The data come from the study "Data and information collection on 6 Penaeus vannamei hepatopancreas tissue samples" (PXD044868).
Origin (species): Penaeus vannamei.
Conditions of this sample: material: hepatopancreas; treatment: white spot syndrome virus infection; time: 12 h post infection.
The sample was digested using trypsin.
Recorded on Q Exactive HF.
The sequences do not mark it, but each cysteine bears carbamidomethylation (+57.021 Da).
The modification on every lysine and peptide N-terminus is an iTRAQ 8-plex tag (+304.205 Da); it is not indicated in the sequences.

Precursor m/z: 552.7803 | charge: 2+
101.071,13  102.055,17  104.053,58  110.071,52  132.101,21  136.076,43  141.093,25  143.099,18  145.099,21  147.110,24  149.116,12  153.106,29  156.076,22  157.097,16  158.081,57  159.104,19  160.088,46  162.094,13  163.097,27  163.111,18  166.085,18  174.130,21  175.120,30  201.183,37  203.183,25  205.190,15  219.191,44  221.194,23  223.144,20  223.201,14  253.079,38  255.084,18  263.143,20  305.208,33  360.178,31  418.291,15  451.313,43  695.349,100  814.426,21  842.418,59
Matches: {"SSSEFML": "probable, 85%"}
Chemical formula: C41[13C]7H77N10[15N]O16S | Matched intensity: 25% | Bond coverage: 3 of 6 | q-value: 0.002 | From protein: Poly [ADP-ribose] polymerase (C7M84_016973, A0A3R7LWK6) | Organism: Penaeus vannamei | Cleavage: one end was not made by the enzyme | Order not fixed by the main ion series: S1-E4
Assignments:
101.071,13[?]  102.055,17[immonium E]  104.053,58[immonium M]  110.071,52[?]  132.101,21[y1]  136.076,43[?]  141.093,25[?]  143.099,18[?]  145.099,21[?]  147.110,24[?]  149.116,12[?]  153.106,29[?]  156.076,22[?]  157.097,16[?]  158.081,57[?]  159.104,19[?]  160.088,46[?]  162.094,13[?]  163.097,27[?]  163.111,18[?]  166.085,18[?]  174.130,21[?]  175.120,30[?]  201.183,37[?]  203.183,25[?]  205.190,15[?]  219.191,44[?]  221.194,23[?]  223.144,20[?]  223.201,14[?]  253.079,38[?]  255.084,18[?]  263.143,20[y2]  305.208,33[?]  360.178,31[?]  418.291,15[?]  451.313,43[?]  695.349,100[b4]  814.426,21[a5]  842.418,59[b5]